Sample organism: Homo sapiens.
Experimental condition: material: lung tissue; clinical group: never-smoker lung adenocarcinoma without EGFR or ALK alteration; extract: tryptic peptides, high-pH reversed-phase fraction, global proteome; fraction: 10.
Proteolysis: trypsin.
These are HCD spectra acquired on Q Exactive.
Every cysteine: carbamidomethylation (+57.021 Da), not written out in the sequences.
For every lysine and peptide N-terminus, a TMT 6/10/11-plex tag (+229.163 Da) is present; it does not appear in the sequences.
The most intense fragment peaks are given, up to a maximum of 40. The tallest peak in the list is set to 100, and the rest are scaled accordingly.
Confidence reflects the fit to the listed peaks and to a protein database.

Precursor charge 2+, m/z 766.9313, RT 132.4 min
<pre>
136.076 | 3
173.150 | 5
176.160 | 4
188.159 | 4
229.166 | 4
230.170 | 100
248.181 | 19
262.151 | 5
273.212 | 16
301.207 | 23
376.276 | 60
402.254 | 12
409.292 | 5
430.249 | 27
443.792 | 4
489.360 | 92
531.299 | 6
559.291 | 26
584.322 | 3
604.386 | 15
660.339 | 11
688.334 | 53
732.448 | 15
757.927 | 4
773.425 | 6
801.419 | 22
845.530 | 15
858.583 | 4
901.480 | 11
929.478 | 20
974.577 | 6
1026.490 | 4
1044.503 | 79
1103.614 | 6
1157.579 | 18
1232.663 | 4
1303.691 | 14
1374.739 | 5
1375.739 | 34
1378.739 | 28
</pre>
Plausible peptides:
  AEEELQDIK | 99%
PTMs: only the fixed ones | Molecular formula: C61[13C]8H115N13[15N]2O23 | Monoisotopic mass: 1531.8499 Da | Precursor error: -1.2 ppm | Cleavages seen: 8 of 8 | Protein match: Filamin A-interacting protein 1-like (FILIP1L, Q4L180) | Order not shown by the fragments: none
What each peak is:
ion	m/z
cleaved tag	230.170
a_1	273.212
b_1	301.207
y_1	376.276
a_2	402.254
b_2	430.249
y_2	489.360
a_3	531.299
b_3	559.291
y_3	604.386
a_4	660.339
b_4	688.334
y_4	732.448
precursor-H2O²⁺	757.927
a_5	773.425
b_5	801.419
y_5	845.530
a_6	901.480
b_6	929.478
y_6	974.577
b_7-H2O	1026.490
b_7	1044.503
y_7	1103.614
b_8	1157.579
y_8	1232.663